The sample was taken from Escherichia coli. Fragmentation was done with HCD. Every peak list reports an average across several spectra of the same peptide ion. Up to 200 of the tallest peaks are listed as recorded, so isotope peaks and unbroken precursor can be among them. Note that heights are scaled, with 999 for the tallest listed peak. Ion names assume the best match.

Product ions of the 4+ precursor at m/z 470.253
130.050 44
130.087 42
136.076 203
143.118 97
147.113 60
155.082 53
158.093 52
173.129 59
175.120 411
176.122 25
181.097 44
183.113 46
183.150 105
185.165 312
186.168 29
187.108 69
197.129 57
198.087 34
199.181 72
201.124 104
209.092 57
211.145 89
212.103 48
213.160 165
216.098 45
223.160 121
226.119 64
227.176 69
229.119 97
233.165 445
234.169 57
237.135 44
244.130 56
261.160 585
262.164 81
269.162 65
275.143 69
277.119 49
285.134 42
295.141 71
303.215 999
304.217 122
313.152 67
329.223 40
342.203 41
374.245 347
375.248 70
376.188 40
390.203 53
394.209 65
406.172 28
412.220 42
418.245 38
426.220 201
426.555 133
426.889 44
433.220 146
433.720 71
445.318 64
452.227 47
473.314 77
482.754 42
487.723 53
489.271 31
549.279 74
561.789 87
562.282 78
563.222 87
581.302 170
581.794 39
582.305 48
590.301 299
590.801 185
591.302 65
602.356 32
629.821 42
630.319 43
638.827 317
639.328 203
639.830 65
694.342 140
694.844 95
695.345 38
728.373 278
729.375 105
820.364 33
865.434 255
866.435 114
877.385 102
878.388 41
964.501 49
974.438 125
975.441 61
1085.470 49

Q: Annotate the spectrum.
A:
175.12 y1+
303.22 y2+
418.25 y3+
581.30 y4+
728.37 y5+
865.43 y6+
433.22 y6++
964.50 y7+
482.75 y7++
561.79 y9++
590.30 y10++
638.83 y11++
426.22 y11+++
261.16 b2+
374.25 b3+
473.31 b4+
602.36 b5+
158.09 y1-NH3+
629.82 y11-H2O++
630.32 y11-NH3++
694.34 y12-H2O++
233.17 a2+
445.32 a4+
155.08 int(PG)
173.13 int(TV-CO)
183.11 int(TV-H2O)
185.17 int(LV-CO)
198.09 int(GGT-H2O)
199.18 int(LL-CO)
201.12 int(TV)
212.10 int(PGG)
213.16 int(LV)
216.10 int(GGT)
227.18 int(LL)
229.12 int(VE)
237.14 int(VH)
244.13 int(DK)
285.13 int(HF)
313.15 int(PGGT)
342.20 int(LVE)
412.22 int(PGGTV)
549.28 int(PGGTVH)
563.22 int(HFYD)
136.08 imm Y
176.12 y1+ isotope
186.17 int(LV-CO) isotope
234.17 a2+ isotope
262.16 b2+ isotope
304.22 y2+ isotope
375.25 b3+ isotope
426.56 y11+++ isotope
426.89 y11+++ 2nd isotope
433.72 y6++ isotope
562.28 y9++ isotope
582.31 y4+ isotope
590.80 y10++ isotope
591.30 y10++ 2nd isotope
639.33 y11++ isotope
639.83 y11++ 2nd isotope
694.84 y12-H2O++ isotope
695.35 y12-H2O++ 2nd isotope
729.38 y5+ isotope
866.44 y6+ isotope

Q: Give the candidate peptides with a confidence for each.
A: FLLVEPGGTVHFYDKR, probability 99%